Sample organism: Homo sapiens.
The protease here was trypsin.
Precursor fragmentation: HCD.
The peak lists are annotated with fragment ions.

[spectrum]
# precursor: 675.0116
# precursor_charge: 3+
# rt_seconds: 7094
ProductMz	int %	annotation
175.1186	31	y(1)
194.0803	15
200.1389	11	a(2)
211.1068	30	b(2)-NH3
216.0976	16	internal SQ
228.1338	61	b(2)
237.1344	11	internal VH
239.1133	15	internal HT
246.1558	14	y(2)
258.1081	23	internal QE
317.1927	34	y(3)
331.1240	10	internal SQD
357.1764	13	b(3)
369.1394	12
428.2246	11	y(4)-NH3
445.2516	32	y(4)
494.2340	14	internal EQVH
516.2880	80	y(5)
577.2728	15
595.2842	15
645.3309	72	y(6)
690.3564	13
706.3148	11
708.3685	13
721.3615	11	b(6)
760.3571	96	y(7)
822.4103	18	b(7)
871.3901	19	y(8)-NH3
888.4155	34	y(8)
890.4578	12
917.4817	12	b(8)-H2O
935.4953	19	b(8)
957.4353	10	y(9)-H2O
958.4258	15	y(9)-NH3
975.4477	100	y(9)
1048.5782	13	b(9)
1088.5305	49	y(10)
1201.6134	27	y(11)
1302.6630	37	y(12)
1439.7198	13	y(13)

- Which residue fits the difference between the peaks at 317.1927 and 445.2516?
  The match is glutamine (Q): gap 128.0589, residue mass 128.0586.

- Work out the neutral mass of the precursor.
  2022.013 Da; that is (m/z − 1.00728) times 3.

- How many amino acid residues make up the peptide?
  18 residues.

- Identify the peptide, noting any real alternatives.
  1. VQEQVHTLLSQDQ(+0.98)AQAAR (near certain, 99%)

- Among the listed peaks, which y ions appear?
  y1, y2, y3, y4, y5, y6, y7, y8, y9, y10, y11, y12 and y13.